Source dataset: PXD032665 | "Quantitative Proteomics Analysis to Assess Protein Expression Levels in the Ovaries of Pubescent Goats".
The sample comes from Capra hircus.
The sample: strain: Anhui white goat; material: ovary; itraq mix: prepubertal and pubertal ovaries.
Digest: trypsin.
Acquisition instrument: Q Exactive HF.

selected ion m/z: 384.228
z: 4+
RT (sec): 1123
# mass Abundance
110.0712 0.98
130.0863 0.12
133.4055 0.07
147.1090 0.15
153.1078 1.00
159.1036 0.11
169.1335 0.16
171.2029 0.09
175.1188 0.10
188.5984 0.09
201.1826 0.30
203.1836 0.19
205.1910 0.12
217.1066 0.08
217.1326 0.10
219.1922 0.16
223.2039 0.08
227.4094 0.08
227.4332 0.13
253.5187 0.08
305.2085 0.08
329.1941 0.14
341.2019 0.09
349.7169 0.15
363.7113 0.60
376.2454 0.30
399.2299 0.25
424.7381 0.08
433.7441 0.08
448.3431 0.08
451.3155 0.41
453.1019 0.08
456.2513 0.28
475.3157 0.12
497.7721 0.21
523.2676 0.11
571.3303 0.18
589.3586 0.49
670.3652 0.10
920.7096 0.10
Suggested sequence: (itraq8)-AVNHANTAK(itraq8), confident, 99%
Molecular formula: C52[13C]14H112N20[15N]2O19
Share of listed intensity explained: 46%
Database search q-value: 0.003
Protein: Inter-alpha-trypsin inhibitor heavy chain H3 (ITIH3, A0A452FZW8)
Residues whose order the peaks leave open: T7-A8
Peak annotations: {"110.0712": "Imm-H", "305.2085": "tag ion", "363.7113": "b4^2", "376.2454": "b1", "399.2299": "b5^2", "451.3155": "y1", "456.2513": "b6^2", "475.3157": "b2", "497.7721": "b7-H2O^2", "589.3586": "b3"}